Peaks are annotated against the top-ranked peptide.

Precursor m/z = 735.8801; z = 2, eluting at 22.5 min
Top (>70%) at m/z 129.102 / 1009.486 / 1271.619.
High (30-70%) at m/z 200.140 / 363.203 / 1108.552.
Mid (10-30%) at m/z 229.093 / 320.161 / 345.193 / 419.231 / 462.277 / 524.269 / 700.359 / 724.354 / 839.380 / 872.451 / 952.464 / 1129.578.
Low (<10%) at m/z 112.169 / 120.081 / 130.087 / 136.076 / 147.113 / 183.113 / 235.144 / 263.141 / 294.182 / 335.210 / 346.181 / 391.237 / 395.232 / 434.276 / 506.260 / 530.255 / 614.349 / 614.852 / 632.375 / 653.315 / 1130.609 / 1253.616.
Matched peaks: [(1009.486, "y9"), (129.102, "y1-H2O"), (1271.619, "y11"), (1108.552, "y10"), (200.140, "b2"), (363.203, "b3"), (839.380, "y7"), (345.193, "b3-H2O"), (724.354, "y6"), (320.161, "int(YVG)"), (952.464, "y8"), (462.277, "b4"), (700.359, "y12++"), (524.269, "y4"), (395.232, "y3"), (434.276, "a4"), (235.144, "int(YV-CO)"), (294.182, "y2"), (147.113, "y1"), (136.076, "immonium Y"), (530.255, "b10-NH3++"), (653.315, "y5"), (391.237, "int(KYV)"), (263.141, "int(YV)"), (120.081, "immonium F"), (183.113, "b2-NH3"), (632.375, "b6"), (506.260, "y4-H2O"), (1253.616, "y11-H2O"), (130.087, "y1-NH3"), (335.210, "a3")]
Potential peptides:
1. AKYVGLDAEETFK, probability 99%
PTMs: none | Formula: C67H103N15O22 | Theoretical neutral mass: 1469.7402 Da | Precursor mass error: +3.7 ppm | Explained intensity: 88% | Cleavages seen: 12 of 12 | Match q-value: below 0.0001 | Source protein: A-type ATP synthase subunit C (atpC, Q6LYE9) | Observed mass: 1469.746 Da | Order taken from the database: none

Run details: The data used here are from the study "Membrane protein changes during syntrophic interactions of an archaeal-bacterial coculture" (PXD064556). Organisms in this study: Nitratidesulfovibrio vulgaris str. Hildenborough and Methanococcus maripaludis S2. The sample: treatment: monoculture; material: whole cells; medium: CCMA medium, anaerobic, 37 °C; time: stationary phase. Cleavage enzyme: trypsin. Spectra were acquired by HCD fragmentation; the instrument was Orbitrap Exploris 480.